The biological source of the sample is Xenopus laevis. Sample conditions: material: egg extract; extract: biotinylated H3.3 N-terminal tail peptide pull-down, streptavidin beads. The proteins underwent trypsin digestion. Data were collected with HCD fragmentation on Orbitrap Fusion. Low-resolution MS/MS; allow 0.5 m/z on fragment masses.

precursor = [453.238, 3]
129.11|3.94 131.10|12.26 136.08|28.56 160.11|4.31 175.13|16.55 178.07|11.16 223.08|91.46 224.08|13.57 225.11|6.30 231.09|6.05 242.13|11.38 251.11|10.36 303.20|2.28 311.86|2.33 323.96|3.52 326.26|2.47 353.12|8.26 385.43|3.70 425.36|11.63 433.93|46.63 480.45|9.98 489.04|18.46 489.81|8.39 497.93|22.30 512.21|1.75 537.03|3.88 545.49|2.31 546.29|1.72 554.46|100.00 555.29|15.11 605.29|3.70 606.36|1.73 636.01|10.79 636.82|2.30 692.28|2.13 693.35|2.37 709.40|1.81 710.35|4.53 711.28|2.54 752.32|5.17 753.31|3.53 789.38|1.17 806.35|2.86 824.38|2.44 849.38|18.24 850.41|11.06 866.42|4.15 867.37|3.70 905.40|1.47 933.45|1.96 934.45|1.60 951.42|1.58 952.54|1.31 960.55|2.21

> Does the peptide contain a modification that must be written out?
The answer is no.

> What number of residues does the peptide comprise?
Peptide length = 10 residues.

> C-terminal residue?
That is arginine (R).

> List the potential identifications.
SYLQPFRYQR
Probability correct: 99%

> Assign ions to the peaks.
554.46 -> y8(2+), 223.08 -> a2, 433.93 -> y6(2+), 136.08 -> Imm-Y, 497.93 -> y7(2+), 849.38 -> y6-NH3, 175.13 -> y1, 850.41 -> y6-NH3 13C, 636.01 -> y9(2+), 251.11 -> b2, 866.42 -> y6, 385.43 -> y5(2+), 605.29 -> y4-NH3, 311.86 -> y4(2+), 303.20 -> y2, 606.36 -> y4-NH3 13C